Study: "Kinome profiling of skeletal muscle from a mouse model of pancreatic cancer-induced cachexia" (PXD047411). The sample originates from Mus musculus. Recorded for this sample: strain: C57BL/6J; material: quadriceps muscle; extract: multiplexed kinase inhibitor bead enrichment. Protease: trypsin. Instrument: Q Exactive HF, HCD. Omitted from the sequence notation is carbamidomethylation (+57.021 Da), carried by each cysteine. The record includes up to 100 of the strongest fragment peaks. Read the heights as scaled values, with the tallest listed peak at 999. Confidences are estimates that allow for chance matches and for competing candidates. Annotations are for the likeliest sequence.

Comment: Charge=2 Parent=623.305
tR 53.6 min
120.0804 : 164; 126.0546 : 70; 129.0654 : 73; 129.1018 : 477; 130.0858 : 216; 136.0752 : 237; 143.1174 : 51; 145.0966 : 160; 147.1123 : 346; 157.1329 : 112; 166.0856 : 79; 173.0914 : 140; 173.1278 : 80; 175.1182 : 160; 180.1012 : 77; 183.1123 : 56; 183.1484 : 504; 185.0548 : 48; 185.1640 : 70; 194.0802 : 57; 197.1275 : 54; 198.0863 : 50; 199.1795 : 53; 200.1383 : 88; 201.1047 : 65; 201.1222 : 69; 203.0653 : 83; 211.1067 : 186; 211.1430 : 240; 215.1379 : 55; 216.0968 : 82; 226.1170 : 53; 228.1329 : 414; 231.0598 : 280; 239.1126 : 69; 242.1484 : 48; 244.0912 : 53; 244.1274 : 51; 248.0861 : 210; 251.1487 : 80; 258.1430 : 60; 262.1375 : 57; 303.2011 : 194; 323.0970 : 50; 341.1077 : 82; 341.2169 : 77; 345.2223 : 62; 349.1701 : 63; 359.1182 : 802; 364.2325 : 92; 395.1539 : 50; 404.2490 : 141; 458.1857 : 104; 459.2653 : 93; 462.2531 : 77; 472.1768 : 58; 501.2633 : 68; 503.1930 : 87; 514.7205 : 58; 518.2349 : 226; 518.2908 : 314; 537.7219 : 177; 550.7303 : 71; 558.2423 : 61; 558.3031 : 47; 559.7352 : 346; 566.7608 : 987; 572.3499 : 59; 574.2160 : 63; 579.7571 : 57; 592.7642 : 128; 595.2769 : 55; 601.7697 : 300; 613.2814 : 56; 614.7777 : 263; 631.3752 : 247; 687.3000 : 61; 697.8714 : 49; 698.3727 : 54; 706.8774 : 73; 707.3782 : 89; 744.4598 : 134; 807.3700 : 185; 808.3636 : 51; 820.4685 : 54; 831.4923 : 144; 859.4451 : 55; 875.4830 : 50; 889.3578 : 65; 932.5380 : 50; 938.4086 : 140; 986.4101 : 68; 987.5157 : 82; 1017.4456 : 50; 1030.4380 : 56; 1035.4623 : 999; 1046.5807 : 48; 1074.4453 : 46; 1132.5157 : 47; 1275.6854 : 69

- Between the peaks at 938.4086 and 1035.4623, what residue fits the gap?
  A gap of 97.0537 fits proline (P), residue mass 97.0528.

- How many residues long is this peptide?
  11 amino acid residues.

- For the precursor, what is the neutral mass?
  The value is 1244.595 Da, the product of (m/z − 1.00728) and 2.

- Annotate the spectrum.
    147.1123 y1 +K
  262.1375 y2 +D
  349.1701 y3 +S
  462.2531 y4 +L
  807.3700 y7 +SEE
  938.4086 y8 +M
  1035.4623 y9 +P
  518.2349 y9++
  1132.5157 y10 +P
  566.7608 y10++
  211.1430 b2 +LP
  129.1018 y1-H2O
  130.0858 y1-NH3
  244.1274 y2-H2O
  1017.4456 y9-H2O
  558.2423 y10-NH3++
  183.1484 a2
  574.2160 int PMSEE
  687.3000 int PMSEEL

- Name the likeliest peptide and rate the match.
  LPPMSEELSDK
Confidence: high, 99%

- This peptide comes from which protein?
  Laminin subunit alpha-2 (Lama2, Q60675), residues 1859 to 1869.

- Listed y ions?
  y1, y2, y3, y4, y7, y8, y9 and y10.

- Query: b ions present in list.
  b2.